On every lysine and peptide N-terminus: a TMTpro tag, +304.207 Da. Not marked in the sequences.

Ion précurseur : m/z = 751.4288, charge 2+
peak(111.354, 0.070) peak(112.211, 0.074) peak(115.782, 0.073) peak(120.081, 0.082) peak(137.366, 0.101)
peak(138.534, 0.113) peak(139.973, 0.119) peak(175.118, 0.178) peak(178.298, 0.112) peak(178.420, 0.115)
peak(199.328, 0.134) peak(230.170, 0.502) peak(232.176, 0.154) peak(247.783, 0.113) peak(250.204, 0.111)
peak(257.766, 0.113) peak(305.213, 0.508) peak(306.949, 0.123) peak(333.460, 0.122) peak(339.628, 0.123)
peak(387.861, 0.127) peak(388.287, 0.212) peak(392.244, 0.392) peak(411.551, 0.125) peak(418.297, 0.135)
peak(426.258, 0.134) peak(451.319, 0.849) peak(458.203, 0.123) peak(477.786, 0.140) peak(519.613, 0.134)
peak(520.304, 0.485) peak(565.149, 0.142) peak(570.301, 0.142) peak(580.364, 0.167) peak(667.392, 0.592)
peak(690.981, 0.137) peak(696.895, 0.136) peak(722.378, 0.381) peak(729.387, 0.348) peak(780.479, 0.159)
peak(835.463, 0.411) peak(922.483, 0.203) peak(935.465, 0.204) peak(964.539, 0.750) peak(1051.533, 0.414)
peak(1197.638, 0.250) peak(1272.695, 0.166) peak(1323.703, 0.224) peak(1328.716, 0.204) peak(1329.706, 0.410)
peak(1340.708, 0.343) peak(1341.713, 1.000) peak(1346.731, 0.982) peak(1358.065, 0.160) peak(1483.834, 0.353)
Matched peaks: 305.213 = intact tag | 392.244 = b1 | 451.319 = y1 | 520.304 = b2 | 580.364 = y2 | 667.392 = y3 | 722.378 = b3 | 780.479 = y4 | 835.463 = b4 | 922.483 = b5 | 964.539 = y5-H2O | 1051.533 = b6
Peptide candidates:
1. SQW(ox)LSEK, probability 90%
Theoretical neutral mass: 1500.8433 Da; Matched intensity: 37%; Bond coverage: 6 of 6; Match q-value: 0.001

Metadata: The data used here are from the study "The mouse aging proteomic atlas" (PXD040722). The biological source of the sample is Mus musculus. Enzyme used for proteolysis: trypsin. Acquisition was done on Orbitrap Fusion Lumos.